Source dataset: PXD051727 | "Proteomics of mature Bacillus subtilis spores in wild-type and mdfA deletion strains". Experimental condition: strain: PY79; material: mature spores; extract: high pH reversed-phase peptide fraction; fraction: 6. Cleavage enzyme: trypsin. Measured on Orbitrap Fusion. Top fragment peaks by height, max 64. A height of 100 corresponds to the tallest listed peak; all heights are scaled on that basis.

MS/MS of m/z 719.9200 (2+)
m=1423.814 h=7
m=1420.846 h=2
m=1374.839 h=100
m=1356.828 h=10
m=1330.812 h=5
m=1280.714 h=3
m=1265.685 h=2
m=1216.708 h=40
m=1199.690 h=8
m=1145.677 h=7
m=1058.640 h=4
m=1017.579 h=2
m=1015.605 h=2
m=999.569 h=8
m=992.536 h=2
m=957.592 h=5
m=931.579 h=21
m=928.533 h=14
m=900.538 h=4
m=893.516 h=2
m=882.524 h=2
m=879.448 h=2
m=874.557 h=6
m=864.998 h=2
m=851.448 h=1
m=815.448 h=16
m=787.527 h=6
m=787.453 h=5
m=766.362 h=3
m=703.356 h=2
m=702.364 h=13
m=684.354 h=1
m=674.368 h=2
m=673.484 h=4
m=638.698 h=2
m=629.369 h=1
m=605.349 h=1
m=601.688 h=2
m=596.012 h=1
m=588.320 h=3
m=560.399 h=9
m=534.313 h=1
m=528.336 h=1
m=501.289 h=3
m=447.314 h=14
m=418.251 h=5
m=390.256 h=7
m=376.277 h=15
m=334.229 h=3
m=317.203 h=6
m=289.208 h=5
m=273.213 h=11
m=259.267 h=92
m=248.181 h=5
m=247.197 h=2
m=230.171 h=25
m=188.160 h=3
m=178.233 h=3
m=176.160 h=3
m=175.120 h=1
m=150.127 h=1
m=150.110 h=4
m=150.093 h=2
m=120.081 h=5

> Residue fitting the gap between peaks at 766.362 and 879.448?
Subtraction gives 113.086, which matches the residue mass of leucine or isoleucine (L/I) (113.084).

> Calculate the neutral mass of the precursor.
Take the m/z, subtract 1.00728, multiply what remains by 2, and you get 1437.825 Da.

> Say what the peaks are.
376.277 is y1 +K[TMT6plex], 447.314 is y2 +A, 560.399 is y3 +L, 673.484 is y4 +L, 787.527 is y5 +N, 874.557 is y6 +S, 317.203 is b1 +[TMT6plex]-S, 418.251 is b2 +T, 766.362 is b5 +M[Oxidation]SN, 879.448 is b6 +L, 992.536 is b7 +L, 957.592 is y7-64, 1058.640 is y8-64, 501.289 is b3-64, 588.320 is b4-64, 702.364 is b5-64, 815.448 is b6-64, 928.533 is b7-64, 999.569 is b8-64, 289.208 is a1, 390.256 is a2, 851.448 is a6, 230.171 is whole tag

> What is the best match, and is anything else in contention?
[TMT6plex]-STM[Oxidation]SNLLAK[TMT6plex]
Estimated confidence: high, 99%
Not ruled out: none found

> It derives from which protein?
Teichoic acids export ATP-binding protein TagH (tagH, P42954), residues 63 to 71.

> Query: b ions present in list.
b1, b2, b5, b6 and b7.

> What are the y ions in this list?
y1, y2, y3, y4, y5 and y6.